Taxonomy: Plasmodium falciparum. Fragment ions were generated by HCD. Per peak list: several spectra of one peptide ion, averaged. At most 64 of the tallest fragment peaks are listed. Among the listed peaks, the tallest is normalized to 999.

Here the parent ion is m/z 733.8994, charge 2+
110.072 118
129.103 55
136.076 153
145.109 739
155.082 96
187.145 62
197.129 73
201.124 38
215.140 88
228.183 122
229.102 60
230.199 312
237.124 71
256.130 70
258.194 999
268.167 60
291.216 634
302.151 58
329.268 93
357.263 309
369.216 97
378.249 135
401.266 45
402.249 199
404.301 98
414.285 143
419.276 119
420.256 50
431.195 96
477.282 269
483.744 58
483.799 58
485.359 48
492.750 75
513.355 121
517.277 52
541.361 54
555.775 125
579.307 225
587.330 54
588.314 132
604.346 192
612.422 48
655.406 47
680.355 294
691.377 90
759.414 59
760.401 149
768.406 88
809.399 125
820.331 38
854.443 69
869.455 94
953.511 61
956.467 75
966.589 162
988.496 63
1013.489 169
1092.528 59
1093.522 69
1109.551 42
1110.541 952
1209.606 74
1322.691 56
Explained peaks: 291.216 y1+ | 419.276 y2+ | 579.307 y3+ | 680.355 y4+ | 809.399 y5+ | 956.467 y6+ | 1013.489 y7+ | 1110.541 y8+ | 555.775 y8++ | 1209.606 y9+ | 258.194 b1+ | 357.263 b2+ | 401.266 y2-H2O+ | 402.249 y2-NH3+ | 1092.528 y8-H2O+ | 1093.522 y8-NH3+ | 230.199 a1+ | 329.268 a2+ | 155.082 int PG | 197.129 int VP | 302.151 int PGF | 431.195 int PGFE | 145.109 intact tag
Match: [+144.1021]-LVPGFETC[+57.0215]QK[+144.1021]
Match confidence: very strong, 99%
Other possibilities: n/a
Bond coverage: 9 of 9
Residues whose order the peaks leave open: none